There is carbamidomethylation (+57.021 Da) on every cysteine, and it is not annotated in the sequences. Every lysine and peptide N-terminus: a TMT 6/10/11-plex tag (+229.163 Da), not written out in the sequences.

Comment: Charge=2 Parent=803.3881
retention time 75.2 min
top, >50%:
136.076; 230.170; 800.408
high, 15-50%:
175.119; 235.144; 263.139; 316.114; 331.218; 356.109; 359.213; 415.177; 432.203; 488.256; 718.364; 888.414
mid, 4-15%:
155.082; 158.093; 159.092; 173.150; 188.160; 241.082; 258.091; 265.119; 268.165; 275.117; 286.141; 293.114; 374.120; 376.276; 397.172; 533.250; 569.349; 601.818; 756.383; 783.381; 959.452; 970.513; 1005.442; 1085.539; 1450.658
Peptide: EELGDDAQAWSR
How sure: 99%
Not ruled out: n/a
Mods: only the fixed ones | Chemical formula: C65[13C]4H105N18[15N]O25 | Mass error: -1.1 ppm | Backbone bonds with an ion: 6 of 11 | Residues whose order the peaks leave open: G4-D6, Q8-S11
Fragment matches: 175.119 = y_1, 718.364 = y_6, 1005.442 = y_9, 359.213 = b_1, 488.256 = b_2, 888.414 = b_6, 959.452 = b_7, 158.093 = y_1-NH3, 331.218 = a_1, 286.141 = int(LGD), 159.092 = immonium W, 230.170 = tag ion

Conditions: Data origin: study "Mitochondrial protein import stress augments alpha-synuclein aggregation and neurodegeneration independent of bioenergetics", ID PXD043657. The material is from Mus musculus. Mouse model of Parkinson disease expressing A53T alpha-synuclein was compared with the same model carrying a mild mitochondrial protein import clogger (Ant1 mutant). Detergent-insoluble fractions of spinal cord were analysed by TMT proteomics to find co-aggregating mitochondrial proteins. Recorded for this sample: material: spinal cord, Triton X-100 insoluble fraction; extract: 0.5% Triton X-100 insoluble fraction. The digesting enzyme was trypsin. These spectra were measured on Orbitrap Fusion Lumos.